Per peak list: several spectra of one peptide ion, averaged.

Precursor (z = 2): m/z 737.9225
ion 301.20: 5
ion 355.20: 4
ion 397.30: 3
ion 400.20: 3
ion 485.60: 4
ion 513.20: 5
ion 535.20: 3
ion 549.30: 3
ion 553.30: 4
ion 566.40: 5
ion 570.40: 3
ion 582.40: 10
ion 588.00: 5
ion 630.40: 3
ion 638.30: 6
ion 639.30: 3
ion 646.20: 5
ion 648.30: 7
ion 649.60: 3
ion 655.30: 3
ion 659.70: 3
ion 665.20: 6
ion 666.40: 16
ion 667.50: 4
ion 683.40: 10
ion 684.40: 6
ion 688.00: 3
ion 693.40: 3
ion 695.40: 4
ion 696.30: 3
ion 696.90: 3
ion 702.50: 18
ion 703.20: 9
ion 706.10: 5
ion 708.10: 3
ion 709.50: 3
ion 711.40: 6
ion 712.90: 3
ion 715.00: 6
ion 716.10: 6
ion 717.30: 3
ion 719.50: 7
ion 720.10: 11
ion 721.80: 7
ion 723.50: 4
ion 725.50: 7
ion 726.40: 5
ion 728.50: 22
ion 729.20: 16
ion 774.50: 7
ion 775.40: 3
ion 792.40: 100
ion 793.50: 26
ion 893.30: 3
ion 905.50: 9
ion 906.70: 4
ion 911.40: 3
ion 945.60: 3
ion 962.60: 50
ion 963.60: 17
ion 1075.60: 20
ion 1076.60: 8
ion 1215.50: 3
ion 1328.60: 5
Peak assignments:
y3: 397.30
y5: 582.40
y6: 695.40
y7: 792.40
y8: 905.50
y9: 962.60
y10: 1075.60
y11²⁺: 588.00
y13²⁺: 702.50
b3: 301.20
b4: 400.20
b5: 513.20
b6: 570.40
b7: 683.40
b12: 1215.50
b13: 1328.60
y9-NH3: 945.60
b6-NH3: 553.30
b7-NH3: 666.40
prec-H2O²⁺: 729.20
b7-NH3 M+1: 667.50
b7 M+1: 684.40
y7 M+1: 793.50
y9 M+1: 963.60
y10 M+1: 1076.60
Candidate peptides:
  ANDVLGLPIGQHLK | firm
Chemical formula: C66H111N19O19 | Intensity explained: 64% | Residues whose order the peaks leave open: N2-D3, G10-Q11

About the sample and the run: Origin (species): Schizosaccharomyces pombe. Tandem mass spectra were obtained by CID. MS2 resolution: low (0.5 m/z tolerance).